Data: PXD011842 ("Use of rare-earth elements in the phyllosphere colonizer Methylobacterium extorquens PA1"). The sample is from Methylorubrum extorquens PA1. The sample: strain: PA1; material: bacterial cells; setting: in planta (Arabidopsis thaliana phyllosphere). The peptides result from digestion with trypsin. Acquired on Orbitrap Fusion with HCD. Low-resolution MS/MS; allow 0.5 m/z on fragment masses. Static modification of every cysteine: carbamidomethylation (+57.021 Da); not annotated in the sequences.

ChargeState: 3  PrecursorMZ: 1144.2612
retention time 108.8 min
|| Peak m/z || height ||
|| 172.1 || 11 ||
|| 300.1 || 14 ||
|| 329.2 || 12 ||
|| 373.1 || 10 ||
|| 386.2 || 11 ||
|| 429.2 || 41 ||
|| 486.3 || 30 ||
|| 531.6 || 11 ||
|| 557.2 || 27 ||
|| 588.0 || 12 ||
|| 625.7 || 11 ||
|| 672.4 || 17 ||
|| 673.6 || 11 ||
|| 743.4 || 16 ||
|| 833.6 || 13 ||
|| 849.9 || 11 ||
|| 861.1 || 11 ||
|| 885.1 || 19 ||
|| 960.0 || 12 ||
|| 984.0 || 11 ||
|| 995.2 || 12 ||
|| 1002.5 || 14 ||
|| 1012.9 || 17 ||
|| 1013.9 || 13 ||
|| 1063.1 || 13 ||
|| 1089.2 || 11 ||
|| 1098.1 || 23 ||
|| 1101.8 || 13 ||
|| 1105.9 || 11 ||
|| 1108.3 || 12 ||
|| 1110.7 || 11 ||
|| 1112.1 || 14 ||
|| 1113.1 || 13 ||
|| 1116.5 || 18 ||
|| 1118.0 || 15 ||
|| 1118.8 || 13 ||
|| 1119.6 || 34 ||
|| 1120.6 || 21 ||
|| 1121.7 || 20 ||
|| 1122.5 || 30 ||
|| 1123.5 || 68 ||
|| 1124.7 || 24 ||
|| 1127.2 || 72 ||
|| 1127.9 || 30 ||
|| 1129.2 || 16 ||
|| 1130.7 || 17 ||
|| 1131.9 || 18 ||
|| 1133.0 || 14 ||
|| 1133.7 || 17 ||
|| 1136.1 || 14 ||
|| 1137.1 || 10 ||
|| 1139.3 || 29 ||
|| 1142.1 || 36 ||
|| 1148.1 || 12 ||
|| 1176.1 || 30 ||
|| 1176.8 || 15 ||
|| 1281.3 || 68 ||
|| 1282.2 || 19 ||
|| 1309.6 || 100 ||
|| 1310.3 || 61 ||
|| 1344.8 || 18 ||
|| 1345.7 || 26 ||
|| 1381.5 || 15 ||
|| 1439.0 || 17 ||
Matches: {"(+43.01)-GAQEGADAAGPIGGIVGGAVGAATGTIGGILGVEDRPR": "uncertain, 40%"}
Precursor neutral mass: 3429.762 Da
Marked peaks: 172.1 -> b2, 300.1 -> b3, 386.2 -> y6 2+, 429.2 -> b4, 486.3 -> b5, 557.2 -> b6, 672.4 -> y5 or b7, 743.4 -> b8, 984.0 -> y21 2+, 1012.9 -> y22 2+, 1123.5 -> b27-H2O 2+, 1176.1 -> y26 2+, 1309.6 -> y29 2+, 1344.8 -> y30 2+